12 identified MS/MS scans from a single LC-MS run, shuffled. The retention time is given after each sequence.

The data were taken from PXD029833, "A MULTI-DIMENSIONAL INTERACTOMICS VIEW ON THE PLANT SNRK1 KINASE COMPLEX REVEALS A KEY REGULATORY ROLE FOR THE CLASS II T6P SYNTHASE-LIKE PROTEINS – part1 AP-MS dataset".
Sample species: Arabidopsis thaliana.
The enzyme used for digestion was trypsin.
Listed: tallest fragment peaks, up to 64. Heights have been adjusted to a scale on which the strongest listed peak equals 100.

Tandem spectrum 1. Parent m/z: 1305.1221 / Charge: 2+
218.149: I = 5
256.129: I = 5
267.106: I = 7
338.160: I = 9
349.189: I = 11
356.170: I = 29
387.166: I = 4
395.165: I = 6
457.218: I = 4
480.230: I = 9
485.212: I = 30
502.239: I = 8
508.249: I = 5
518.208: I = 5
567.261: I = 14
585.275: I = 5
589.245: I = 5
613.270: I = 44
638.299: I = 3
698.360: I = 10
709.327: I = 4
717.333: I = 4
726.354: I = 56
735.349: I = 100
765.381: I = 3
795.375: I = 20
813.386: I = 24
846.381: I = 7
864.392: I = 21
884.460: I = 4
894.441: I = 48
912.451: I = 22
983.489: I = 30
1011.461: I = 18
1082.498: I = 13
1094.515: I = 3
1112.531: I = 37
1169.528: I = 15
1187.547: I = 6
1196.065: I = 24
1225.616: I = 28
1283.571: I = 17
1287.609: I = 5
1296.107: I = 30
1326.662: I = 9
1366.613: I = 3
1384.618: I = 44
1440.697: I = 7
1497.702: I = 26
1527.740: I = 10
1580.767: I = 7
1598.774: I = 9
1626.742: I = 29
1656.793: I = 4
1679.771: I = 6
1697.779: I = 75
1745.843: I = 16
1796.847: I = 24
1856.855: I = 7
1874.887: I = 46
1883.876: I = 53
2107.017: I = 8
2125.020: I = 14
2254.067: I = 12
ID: AFHEQLSVAEITNSAFEPASMMAK
How sure: 0.99
Ion assignments: y2 (218.149), int(PAS) (256.129), int(HE) (267.106), b3-18 (338.160), y3 (349.189), b3 (356.170), int(PASM) (387.166), int(HEQ) (395.165), a4 (457.218), y4 (480.230), b4 (485.212), int(HEQL) (508.249), int(PASMM) (518.208), y5 (567.261), a5 (585.275), int(PASMMA) (589.245), b5 (613.270), y6 (638.299), a6 (698.360), b6-17 (709.327), y7-18 (717.333), b6 (726.354), y7 (735.349), b7-18 (795.375), b7 (813.386), y8-18 (846.381), y8 (864.392), a8 (884.460), b8-18 (894.441), b8 (912.451), b9 (983.489), y9 (1011.461), y10 (1082.498), b10-18 (1094.515), b10 (1112.531), y11 (1169.528), b22-18^2 (1187.547), y22^2 (1196.065), b11 (1225.616), y12 (1283.571), parent-18^2 (1296.107), b12 (1326.662), y13-18 (1366.613), y13 (1384.618), b13 (1440.697), y14 (1497.702), b14 (1527.740), b15-18 (1580.767), b15 (1598.774), y15 (1626.742), y16-18 (1679.771), y16 (1697.779), b16 (1745.843), y17 (1796.847), b17 (1874.887), y18 (1883.876), y20-18 (2107.017), y20 (2125.020), y21 (2254.067)
Eluted at 43.2 min

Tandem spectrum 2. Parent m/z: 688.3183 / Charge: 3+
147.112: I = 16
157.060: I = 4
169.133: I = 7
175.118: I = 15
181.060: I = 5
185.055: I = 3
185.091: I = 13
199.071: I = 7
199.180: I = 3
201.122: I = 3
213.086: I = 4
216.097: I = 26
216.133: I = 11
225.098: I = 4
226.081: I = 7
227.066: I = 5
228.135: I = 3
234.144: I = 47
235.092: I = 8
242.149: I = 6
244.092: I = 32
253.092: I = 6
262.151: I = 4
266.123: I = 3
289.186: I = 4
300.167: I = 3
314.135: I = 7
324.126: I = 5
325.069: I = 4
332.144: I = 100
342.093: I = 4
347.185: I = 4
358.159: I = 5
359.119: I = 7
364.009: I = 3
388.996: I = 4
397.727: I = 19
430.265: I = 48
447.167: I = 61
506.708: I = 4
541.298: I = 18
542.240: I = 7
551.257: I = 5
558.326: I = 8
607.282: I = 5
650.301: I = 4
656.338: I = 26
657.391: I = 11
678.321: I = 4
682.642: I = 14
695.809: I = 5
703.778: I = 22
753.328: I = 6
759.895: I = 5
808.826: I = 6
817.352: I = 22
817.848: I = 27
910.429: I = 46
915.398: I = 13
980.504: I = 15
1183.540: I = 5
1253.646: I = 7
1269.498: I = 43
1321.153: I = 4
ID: NEDADHQSSVADHVQPVSK
How sure: 0.99
Ion assignments: y1 (147.112), a2 (216.097), y2-18 (216.133), int(DH-28) (225.098), b2-18 (226.081), b2-17 (227.066), int(VQ) (228.135), y2 (234.144), b2 (244.092), int(DH) (253.092), int(HQ) (266.123), b3-17 (342.093), b3 (359.119), y7^2 (397.727), y4 (430.265), y5-17 (541.298), y5 (558.326), y18^3 (650.301), y6 (657.391), parent-17^3 (682.642), b13^2 (703.778), b14^2 (753.328), y14^2 (759.895), b15-17^2 (808.826), b15^2 (817.352), b15^2 isotope (817.848), y17^2 (910.429), b17^2 (915.398), y9 (980.504), y12 (1253.646), b12 (1269.498)
Eluted at 30.1 min

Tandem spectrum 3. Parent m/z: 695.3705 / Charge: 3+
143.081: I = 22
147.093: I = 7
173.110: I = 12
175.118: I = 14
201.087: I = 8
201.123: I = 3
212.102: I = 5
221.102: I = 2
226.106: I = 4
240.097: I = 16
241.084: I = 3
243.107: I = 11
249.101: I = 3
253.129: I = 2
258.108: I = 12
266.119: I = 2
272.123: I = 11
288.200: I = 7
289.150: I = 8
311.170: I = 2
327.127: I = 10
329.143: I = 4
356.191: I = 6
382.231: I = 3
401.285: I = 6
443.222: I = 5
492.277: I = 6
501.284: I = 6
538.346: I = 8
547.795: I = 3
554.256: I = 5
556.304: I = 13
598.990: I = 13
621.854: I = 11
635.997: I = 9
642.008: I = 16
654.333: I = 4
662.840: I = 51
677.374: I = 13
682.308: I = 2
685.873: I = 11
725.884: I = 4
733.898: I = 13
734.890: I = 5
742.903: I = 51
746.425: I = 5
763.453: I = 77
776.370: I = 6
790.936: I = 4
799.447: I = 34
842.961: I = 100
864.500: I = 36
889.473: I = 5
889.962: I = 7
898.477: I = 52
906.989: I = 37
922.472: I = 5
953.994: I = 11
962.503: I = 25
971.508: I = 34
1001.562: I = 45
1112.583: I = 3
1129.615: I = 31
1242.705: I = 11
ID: AAEQSLNQLQHTPQHLIR
How sure: 0.99
Ion assignments: b2 (143.081), y1 (175.118), int(AE) (201.087), int(SL) (201.123), int(EQ-18) (240.097), int(NQ) (243.107), int(EQ) (258.108), b3 (272.123), y2 (288.200), int(AEQ) (329.143), int(LNQ) (356.191), y6^2 (382.231), y3 (401.285), int(QSLN) (443.222), y8-18^2 (492.277), y8^2 (501.284), y4 (538.346), y9-18^2 (556.304), y10^2 (621.854), y11-17^2 (677.374), y12-18^2 (733.898), y12^2 (742.903), y6-17 (746.425), y6 (763.453), y13-17^2 (790.936), y13^2 (799.447), y14^2 (842.961), y7 (864.500), y15-17^2 (898.477), y15^2 (906.989), y16-18^2 (962.503), y16^2 (971.508), y8 (1001.562), y9-17 (1112.583), y9 (1129.615), y10 (1242.705)
Eluted at 37.0 min

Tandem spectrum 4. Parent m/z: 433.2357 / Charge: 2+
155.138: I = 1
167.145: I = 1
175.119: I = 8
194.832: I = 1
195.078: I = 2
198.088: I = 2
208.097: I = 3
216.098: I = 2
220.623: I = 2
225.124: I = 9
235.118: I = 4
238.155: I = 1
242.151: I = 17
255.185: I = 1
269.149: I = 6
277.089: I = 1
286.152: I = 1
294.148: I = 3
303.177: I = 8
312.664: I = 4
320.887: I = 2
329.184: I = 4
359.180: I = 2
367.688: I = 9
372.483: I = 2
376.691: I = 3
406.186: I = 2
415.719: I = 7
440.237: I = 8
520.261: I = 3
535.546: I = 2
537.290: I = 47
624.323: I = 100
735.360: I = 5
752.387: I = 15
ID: LQSPHQR
How sure: 0.99
Ion assignments: y1 (175.119), int(QS-18) (198.088), int(QS) (216.098), b2-17 (225.124), int(PH) (235.118), b2 (242.151), y4^2 (269.149), y2-17 (286.152), y2 (303.177), y5^2 (312.664), b3 (329.184), y6-18^2 (367.688), y6^2 (376.691), y3 (440.237), y4-17 (520.261), y4 (537.290), y5 (624.323), y6-17 (735.360), y6 (752.387)
Eluted at 25.8 min

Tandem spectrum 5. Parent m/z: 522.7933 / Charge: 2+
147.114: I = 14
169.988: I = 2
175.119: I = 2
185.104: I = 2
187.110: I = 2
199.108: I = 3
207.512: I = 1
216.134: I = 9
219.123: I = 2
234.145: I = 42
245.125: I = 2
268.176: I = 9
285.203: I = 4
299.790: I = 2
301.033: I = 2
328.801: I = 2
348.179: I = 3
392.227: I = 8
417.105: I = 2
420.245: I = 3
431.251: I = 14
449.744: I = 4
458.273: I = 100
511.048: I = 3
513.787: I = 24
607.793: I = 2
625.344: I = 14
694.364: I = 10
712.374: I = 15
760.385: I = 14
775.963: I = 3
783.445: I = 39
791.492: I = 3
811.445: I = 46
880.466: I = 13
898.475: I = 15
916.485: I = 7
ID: KRPNESVSK
How sure: 0.99
Ion assignments: y1 (147.114), y2-18 (216.134), y2 (234.145), b2-17 (268.176), b2 (285.203), b6-17^2 (348.179), y4 (420.245), b8^2 (449.744), parent-18^2 (513.787), b5 (625.344), b6-18 (694.364), b6 (712.374), y7 (760.385), a7 (783.445), b7 (811.445), b8-18 (880.466), b8 (898.475), y8 (916.485)
Eluted at 25.1 min

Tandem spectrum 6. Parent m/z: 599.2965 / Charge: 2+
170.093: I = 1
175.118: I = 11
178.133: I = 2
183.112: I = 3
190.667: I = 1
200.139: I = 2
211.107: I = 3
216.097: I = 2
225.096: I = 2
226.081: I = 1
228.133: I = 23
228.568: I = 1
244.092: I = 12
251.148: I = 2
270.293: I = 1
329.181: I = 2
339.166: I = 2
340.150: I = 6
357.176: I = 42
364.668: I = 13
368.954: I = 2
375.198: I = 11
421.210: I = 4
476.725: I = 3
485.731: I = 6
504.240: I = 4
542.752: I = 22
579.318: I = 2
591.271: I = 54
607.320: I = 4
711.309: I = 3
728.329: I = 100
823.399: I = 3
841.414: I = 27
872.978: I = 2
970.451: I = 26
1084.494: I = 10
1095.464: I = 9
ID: INEIHSEAER
How sure: 0.99
Ion assignments: y1 (175.118), a2 (200.139), b2-17 (211.107), int(NE-28) (216.097), int(HS) (225.096), int(NE-18) (226.081), b2 (228.133), int(NE) (244.092), int(IH) (251.148), a3 (329.181), b3-18 (339.166), b3-17 (340.150), b3 (357.176), y6^2 (364.668), y3 (375.198), y7^2 (421.210), y8-18^2 (476.725), y8^2 (485.731), y4 (504.240), y9^2 (542.752), y5 (591.271), b5 (607.320), y6-17 (711.309), y6 (728.329), b7 (823.399), y7 (841.414), y8 (970.451), y9 (1084.494)
Eluted at 28.6 min

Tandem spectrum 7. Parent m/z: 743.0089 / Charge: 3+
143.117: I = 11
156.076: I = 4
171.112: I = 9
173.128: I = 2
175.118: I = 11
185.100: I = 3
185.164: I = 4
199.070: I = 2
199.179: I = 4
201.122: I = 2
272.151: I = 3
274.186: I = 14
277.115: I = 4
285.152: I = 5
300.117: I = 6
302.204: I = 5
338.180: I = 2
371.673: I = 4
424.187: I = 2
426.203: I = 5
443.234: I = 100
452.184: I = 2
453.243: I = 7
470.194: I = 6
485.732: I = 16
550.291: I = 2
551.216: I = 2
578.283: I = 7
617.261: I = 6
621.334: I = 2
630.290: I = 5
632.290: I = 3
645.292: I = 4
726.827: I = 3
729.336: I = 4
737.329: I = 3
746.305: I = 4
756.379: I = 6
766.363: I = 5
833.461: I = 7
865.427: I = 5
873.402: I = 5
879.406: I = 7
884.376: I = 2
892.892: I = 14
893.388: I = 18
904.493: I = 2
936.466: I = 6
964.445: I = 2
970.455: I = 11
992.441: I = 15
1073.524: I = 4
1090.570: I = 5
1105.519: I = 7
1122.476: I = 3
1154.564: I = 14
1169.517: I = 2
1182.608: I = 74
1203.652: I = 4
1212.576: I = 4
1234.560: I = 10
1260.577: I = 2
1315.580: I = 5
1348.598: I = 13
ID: SSGTHFEFVIENHPSDPGNR
How sure: 0.99
Ion assignments: y1 (175.118), int(FE) (277.115), int(PSD) (300.117), y7^2 (371.673), y4-17 (426.203), y4 (443.234), b5-18 (452.184), b5 (470.194), b6 (617.261), y6 (645.292), parent-17^3 (737.329), b7 (746.305), y8 (879.406), b16-17^2 (884.376), b16^2 (892.892), b8 (893.388), a9 (964.445), b9 (992.441), b10 (1105.519), y10 (1122.476), b11 (1234.560), b12 (1348.598)
Eluted at 38.8 min

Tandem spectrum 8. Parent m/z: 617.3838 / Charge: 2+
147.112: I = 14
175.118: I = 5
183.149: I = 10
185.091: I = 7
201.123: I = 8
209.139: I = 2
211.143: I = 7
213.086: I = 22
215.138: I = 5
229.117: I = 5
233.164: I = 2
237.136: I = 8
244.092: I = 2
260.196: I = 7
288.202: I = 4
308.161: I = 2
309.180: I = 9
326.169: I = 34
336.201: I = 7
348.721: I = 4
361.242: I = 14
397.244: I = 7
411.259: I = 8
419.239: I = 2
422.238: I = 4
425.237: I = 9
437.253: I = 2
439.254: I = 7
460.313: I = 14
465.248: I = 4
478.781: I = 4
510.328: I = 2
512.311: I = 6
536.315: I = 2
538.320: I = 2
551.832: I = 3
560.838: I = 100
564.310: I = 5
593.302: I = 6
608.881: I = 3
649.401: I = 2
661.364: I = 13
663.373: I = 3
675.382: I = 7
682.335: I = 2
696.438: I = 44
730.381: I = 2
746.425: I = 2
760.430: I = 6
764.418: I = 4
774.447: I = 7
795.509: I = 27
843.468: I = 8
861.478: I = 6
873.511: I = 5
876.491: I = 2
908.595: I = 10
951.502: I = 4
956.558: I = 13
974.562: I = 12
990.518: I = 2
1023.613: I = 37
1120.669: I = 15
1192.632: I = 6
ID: LPDLVHVVTLK
How sure: 0.99
Ion assignments: y1 (147.112), a2 (183.149), int(PD-28) (185.091), int(VT) (201.123), b2 (211.143), int(PD) (213.086), int(TL) (215.138), int(DL) (229.117), y2 (260.196), b3-18 (308.161), b3 (326.169), int(VHV) (336.201), y6^2 (348.721), y3 (361.242), a4 (411.259), int(PDLV) (425.237), b4 (439.254), y4 (460.313), b9-18^2 (478.781), a5 (510.328), y9^2 (512.311), b5 (538.320), y10-18^2 (551.832), y10^2 (560.838), int(PDLVHV) (661.364), b6 (675.382), y6 (696.438), b7 (774.447), y7 (795.509), b8 (873.511), y8 (908.595), b9-18 (956.558), b9 (974.562), y9 (1023.613), y10 (1120.669)
Eluted at 42.5 min

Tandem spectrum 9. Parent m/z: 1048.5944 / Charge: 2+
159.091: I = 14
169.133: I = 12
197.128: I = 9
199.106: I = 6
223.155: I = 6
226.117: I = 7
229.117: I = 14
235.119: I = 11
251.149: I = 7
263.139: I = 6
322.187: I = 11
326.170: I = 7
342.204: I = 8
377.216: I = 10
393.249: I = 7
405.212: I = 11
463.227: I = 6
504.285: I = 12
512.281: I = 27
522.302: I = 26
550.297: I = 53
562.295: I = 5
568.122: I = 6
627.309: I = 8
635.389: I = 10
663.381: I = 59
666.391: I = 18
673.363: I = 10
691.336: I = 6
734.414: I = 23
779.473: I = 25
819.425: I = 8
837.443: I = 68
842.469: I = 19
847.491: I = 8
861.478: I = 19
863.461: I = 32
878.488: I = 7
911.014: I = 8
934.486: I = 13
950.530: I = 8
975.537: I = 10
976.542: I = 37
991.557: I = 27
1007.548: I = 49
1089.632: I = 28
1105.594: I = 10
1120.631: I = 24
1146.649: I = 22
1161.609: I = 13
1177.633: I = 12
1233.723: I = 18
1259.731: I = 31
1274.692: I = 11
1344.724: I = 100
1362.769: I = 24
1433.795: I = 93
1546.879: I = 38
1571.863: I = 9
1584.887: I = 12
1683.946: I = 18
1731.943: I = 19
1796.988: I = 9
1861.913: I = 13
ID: VEIAHIAELIGLPLDHVEK
How sure: 0.99
Ion assignments: int(HI-28) (223.155), b2 (229.117), int(HI) (251.149), int(IAH) (322.187), int(PLD) (326.170), b3 (342.204), int(PLDH) (463.227), y4 (512.281), a5 (522.302), b5 (550.297), int(PLDHV) (562.295), y5 (627.309), a6 (635.389), b6 (663.381), y12-17^2 (673.363), int(PLDHVE) (691.336), b7 (734.414), y7 (837.443), y15^2 (842.469), b16^2 (861.478), b8 (863.461), b17^2 (911.014), y8 (950.530), b18^2 (975.537), b9 (976.542), y9 (1007.548), b10 (1089.632), y10 (1120.631), b11 (1146.649), y11 (1233.723), b12 (1259.731), y12 (1362.769), y13 (1433.795), y14 (1546.879), b15 (1584.887), y15 (1683.946)
Eluted at 44.4 min

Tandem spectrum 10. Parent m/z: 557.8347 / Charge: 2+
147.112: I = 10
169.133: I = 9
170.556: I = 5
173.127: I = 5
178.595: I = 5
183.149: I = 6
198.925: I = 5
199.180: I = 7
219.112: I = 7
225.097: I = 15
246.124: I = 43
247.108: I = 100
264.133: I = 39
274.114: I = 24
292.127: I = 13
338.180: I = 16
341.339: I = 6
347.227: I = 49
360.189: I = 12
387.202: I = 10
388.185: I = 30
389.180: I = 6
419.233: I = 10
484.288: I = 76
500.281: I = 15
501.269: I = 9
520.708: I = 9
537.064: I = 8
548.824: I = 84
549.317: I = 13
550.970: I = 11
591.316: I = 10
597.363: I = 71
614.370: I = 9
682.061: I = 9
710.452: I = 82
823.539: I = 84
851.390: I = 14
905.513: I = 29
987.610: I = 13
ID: QYILLHSLK
How sure: 0.99
Ion assignments: y1 (147.112), int(HS) (225.097), a2 (264.133), b2-18 (274.114), b2 (292.127), int(LHS) (338.180), y3 (347.227), b3-18 (387.202), b3-17 (388.185), b7-18^2 (419.233), y4 (484.288), b4-18 (500.281), b4-17 (501.269), parent-18^2 (548.824), parent-17^2 (549.317), y5 (597.363), y6 (710.452), y7 (823.539)
Eluted at 40.0 min

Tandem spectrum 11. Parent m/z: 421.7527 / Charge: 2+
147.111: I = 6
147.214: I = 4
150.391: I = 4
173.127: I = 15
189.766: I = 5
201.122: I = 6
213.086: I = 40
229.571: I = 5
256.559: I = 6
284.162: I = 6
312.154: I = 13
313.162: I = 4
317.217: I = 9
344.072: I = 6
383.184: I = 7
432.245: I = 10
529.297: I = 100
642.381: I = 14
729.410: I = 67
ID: ISLPDVAK
How sure: 0.99
Ion assignments: y1 (147.111), a2 (173.127), b2 (201.122), int(PD) (213.086), int(PDV) (312.154), y3 (317.217), y4 (432.245), y5 (529.297), y6 (642.381), y7 (729.410)
Eluted at 39.7 min

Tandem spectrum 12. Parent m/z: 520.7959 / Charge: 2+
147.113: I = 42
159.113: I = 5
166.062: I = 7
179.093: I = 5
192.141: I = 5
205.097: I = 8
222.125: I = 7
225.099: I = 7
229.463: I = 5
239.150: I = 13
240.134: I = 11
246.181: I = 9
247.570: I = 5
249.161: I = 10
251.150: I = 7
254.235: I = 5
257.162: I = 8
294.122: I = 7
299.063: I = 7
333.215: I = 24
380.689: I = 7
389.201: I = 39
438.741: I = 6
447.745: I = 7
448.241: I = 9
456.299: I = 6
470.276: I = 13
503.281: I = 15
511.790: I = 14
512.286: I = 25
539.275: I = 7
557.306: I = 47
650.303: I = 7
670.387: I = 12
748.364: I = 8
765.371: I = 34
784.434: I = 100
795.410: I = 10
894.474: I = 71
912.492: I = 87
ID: KQNLSHSVK
How sure: 0.99
Ion assignments: y1 (147.113), int(SH) (225.099), b2-18 (239.150), b2-17 (240.134), y2 (246.181), b2 (257.162), y3 (333.215), b7-18^2 (389.201), b8-18^2 (438.741), b8^2 (447.745), y8-17^2 (448.241), y4 (470.276), parent-18^2 (511.790), parent-17^2 (512.286), y5 (557.306), y6 (670.387), y7 (784.434), b7 (795.410), b8 (894.474), y8 (912.492)
Eluted at 25.9 min